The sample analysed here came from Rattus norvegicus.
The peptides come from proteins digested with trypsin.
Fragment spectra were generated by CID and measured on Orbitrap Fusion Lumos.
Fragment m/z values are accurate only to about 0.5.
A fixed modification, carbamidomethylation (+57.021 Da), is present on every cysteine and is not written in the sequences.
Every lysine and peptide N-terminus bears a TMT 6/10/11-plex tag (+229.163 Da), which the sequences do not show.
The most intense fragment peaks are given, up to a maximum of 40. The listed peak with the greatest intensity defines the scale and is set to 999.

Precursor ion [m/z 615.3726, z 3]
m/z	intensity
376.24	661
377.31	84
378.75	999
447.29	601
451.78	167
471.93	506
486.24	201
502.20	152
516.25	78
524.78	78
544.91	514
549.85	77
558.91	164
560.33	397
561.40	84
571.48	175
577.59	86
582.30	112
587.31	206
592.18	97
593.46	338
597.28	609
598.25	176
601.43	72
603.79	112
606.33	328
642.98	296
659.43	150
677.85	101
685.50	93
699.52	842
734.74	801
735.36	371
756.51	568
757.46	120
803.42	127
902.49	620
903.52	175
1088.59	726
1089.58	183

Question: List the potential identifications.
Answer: {"MLTDIVWPVIAK": "99%"}

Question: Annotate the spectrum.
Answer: 378.75 -> y5 2+, 699.52 -> b10 2+, 734.74 -> b11 2+, 1088.59 -> b7, 376.24 -> y1, 902.49 -> b6, 447.29 -> y2, 756.51 -> y5, 544.91 -> b7 2+, 471.93 -> y6 2+, 560.33 -> y3, 593.46 -> b8 2+, 642.98 -> b9 2+, 1089.58 -> b7 isotope, 903.52 -> b6 isotope, 451.78 -> b6 2+, 659.43 -> y4, 803.42 -> b5, 757.46 -> y5 isotope, 377.31 -> y1 isotope, 561.40 -> y3 isotope

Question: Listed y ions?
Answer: y1, y2, y3, y4, y5 and y6.